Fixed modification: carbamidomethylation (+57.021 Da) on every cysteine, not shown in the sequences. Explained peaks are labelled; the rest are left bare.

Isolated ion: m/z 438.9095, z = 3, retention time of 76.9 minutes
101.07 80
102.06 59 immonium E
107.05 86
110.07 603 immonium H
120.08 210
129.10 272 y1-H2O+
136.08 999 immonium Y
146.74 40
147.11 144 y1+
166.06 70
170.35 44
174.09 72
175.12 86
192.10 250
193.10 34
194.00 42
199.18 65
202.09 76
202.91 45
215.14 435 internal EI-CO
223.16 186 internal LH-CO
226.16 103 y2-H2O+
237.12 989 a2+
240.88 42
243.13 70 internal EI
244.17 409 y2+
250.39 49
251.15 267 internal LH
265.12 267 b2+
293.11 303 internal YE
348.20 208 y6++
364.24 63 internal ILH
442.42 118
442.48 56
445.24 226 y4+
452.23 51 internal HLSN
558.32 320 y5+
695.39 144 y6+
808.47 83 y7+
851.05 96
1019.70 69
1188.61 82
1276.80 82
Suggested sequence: TYEILHLSNPK
Probability: 0.99
Other contenders: -
Modifications: none | Precursor error: +6.6 ppm | Backbone bonds with an ion: 7 of 10 | Measured neutral mass: 1313.707 Da | Stretches of unproven order: T1-Y2, E3-I4, S8-N9

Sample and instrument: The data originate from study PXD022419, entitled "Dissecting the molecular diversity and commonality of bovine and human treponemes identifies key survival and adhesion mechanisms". Conditions of this sample: organism: Treponema sp. T19; material: cell pellet. Digest: trypsin. Instrument = Q Exactive.